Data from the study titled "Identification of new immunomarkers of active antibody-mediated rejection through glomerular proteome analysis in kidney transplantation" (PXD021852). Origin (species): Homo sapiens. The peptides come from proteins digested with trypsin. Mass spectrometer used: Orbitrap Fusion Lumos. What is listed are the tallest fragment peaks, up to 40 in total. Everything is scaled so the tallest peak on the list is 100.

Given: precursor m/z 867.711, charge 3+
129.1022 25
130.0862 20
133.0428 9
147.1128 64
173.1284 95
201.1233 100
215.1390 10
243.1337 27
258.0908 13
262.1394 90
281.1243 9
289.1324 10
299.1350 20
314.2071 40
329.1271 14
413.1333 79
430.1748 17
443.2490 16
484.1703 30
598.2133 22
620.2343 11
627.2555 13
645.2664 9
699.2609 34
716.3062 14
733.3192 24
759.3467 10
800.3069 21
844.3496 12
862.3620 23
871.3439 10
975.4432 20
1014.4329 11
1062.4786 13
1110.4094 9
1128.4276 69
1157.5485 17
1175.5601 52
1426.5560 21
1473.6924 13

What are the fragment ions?
147.11,y1
262.14,y2
413.13,y3
484.17,y4
598.21,y5
699.26,y6
800.31,y7
871.34,y8
1128.43,y10
1426.56,y13
201.12,b2
314.21,b3
443.25,b4
1062.48,b9
1175.56,b10
1473.69,b13
129.10,y1-18
130.09,y1-17
1110.41,y10-18
1157.55,b10-18
173.13,a2
215.14,LE-28 internal
243.13,LE internal
258.09,PC[Carbamidomethyl] internal
281.12,PSN-18 internal
289.13,C[Carbamidomethyl]K internal
299.14,PSN internal
329.13,PC[Carbamidomethyl]A internal
430.17,PC[Carbamidomethyl]AT internal
627.26,PSNPC[Carbamidomethyl]A internal
645.27,PC[Carbamidomethyl]ATTN internal
133.04,imm. C(cam)

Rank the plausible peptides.
SLLESEDC[Carbamidomethyl]KLPSNPC[Carbamidomethyl]ATTNAC[Trioxidation]DK (strong, 90%)

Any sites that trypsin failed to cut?
The sequence shows 1: after K9.